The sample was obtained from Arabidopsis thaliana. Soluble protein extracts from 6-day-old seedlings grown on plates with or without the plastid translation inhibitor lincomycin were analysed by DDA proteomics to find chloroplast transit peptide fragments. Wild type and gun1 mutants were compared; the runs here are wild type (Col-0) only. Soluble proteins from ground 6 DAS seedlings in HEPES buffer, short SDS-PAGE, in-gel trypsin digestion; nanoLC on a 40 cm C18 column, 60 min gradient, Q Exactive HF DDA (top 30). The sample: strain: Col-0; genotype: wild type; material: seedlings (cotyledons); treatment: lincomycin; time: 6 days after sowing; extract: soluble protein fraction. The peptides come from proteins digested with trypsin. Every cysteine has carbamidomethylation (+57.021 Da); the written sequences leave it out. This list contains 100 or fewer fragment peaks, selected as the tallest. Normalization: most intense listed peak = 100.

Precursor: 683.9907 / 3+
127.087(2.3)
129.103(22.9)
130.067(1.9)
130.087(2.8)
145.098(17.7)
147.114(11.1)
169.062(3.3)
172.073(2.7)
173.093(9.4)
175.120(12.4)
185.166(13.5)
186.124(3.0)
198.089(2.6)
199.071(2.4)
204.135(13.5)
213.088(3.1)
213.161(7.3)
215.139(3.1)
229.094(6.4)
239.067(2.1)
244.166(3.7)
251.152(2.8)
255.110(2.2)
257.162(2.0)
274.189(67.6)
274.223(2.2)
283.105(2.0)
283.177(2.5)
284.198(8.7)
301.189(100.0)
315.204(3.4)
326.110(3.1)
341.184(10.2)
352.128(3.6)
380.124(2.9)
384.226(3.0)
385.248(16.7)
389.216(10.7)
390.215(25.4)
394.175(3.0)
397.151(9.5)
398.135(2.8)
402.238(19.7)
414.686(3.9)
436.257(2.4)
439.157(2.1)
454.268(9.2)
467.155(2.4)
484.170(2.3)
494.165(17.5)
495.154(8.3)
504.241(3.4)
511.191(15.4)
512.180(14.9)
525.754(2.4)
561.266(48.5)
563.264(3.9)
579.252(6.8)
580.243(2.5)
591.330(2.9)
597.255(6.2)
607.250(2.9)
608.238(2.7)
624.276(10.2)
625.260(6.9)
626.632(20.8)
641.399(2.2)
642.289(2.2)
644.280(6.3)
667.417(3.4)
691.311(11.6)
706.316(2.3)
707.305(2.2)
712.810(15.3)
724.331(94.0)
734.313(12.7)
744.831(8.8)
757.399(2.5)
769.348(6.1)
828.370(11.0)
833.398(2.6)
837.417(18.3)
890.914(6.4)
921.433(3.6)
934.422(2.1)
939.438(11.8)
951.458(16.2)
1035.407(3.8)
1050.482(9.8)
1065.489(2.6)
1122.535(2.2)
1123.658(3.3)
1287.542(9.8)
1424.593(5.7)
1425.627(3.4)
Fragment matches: 147.114: y1; 204.135: y2; 390.215: y3; 691.311: y6; 828.370: y7; 414.686: y7++; 1287.542: y11; 644.280: y11++; 1424.593: y12; 712.810: y12++; 769.348: y13++; 833.398: y14++; 890.914: y15++; 939.438: y16++; 626.632: y16+++; 173.093: b2; 129.103: y1-H2O; 130.087: y1-NH3; 186.124: y2-H2O; 607.250: y10-NH3++; 145.098: a2
Candidate peptides:
1. ATPDKIHGCELHEGDWGK 0.99
Mass error: +6.3 ppm; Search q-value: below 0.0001